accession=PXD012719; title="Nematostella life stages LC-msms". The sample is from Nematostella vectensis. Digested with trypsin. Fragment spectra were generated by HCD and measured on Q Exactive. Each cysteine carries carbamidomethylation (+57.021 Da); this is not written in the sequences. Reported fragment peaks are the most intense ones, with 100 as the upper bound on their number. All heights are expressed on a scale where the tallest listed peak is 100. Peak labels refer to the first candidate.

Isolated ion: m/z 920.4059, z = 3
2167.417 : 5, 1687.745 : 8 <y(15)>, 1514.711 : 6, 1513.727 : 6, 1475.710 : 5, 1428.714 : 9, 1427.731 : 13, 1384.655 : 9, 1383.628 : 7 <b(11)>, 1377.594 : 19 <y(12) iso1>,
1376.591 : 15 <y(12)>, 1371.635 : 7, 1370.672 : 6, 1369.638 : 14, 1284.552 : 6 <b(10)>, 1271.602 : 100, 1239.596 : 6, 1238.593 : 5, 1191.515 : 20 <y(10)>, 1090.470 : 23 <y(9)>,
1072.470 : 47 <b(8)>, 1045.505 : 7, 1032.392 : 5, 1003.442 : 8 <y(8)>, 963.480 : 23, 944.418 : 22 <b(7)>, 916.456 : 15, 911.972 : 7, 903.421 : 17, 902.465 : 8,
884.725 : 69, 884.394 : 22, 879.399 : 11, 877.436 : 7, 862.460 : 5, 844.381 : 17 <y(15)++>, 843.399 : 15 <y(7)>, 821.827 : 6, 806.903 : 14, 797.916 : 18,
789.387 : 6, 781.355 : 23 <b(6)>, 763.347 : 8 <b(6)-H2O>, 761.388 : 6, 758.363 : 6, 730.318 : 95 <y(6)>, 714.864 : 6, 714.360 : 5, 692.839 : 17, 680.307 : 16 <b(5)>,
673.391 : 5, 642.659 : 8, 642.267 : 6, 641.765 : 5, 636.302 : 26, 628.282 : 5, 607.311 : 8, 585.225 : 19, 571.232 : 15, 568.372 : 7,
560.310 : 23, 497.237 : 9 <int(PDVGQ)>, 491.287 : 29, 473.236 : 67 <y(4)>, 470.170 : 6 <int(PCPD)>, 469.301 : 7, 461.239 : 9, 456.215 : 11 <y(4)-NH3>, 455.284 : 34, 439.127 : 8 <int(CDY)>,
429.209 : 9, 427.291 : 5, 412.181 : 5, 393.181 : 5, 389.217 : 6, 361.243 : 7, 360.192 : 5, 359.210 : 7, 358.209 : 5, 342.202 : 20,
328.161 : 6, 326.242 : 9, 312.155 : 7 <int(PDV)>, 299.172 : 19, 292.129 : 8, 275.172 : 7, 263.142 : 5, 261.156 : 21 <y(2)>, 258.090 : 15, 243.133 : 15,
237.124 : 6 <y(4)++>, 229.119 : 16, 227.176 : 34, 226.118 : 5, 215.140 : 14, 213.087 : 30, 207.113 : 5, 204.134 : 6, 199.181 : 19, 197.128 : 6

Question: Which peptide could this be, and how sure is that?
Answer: KCDYLTYQPDVGQTSCLPCPDNK, probability 0.99

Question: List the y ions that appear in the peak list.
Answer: y2, y4, y6, y7, y8, y9, y10, y12 and y15.

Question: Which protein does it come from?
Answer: MRH domain-containing protein (NEMVEDRAFT_v1g244980, A7SFU0), residues 283 to 305.

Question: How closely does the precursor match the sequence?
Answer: Expected m/z 920.4085; deviation -2.8 ppm.

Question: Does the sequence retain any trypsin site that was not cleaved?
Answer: 1 left uncut: after K1.